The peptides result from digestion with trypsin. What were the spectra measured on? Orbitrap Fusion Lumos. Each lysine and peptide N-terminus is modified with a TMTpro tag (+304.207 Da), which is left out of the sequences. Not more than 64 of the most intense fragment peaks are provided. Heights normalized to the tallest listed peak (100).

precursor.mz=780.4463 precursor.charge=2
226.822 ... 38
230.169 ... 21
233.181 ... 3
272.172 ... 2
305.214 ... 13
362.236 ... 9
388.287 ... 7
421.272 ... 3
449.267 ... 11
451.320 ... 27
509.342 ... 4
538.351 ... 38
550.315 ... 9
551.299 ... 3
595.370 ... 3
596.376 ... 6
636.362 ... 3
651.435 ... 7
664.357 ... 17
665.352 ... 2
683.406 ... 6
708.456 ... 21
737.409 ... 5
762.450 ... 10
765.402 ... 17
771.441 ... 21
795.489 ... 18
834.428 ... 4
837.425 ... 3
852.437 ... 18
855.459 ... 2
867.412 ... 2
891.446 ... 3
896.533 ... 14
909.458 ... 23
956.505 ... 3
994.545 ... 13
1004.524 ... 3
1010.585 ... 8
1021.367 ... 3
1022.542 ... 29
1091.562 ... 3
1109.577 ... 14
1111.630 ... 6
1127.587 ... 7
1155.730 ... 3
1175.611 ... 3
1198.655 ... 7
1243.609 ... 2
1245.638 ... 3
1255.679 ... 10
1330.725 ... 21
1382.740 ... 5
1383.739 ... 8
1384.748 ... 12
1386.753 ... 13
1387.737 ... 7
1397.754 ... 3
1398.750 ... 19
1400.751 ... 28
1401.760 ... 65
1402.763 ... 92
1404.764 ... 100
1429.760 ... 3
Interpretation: GSTNTSGISK
ID confidence: 0.99
Modified residues: only the fixed ones
Molecular formula: C53[13C]14H116N14[15N]4O23
Matched intensity: 41%
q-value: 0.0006
Precursor neutral mass: 1558.878 Da
Cleavage: one end was not made by the enzyme
Residues the ladder does not order: none
Labelled peaks: 538.351 -> y2; 1022.542 -> b8; 451.320 -> y1; 909.458 -> b7; 708.456 -> y4; 771.441 -> precursor-18^2; 852.437 -> b6; 795.489 -> y5; 664.357 -> b4; 765.402 -> b5; 1109.577 -> b9; 896.533 -> y6; 305.214 -> intact tag; 994.545 -> a8; 449.267 -> b2; 362.236 -> b1; 550.315 -> b3; 1010.585 -> y7; 1198.655 -> y9; 651.435 -> y3; 1111.630 -> y8; 737.409 -> a5; 834.428 -> b6-18; 891.446 -> b7-18; 421.272 -> a2; 1004.524 -> b8-18; 636.362 -> a4; 1091.562 -> b9-18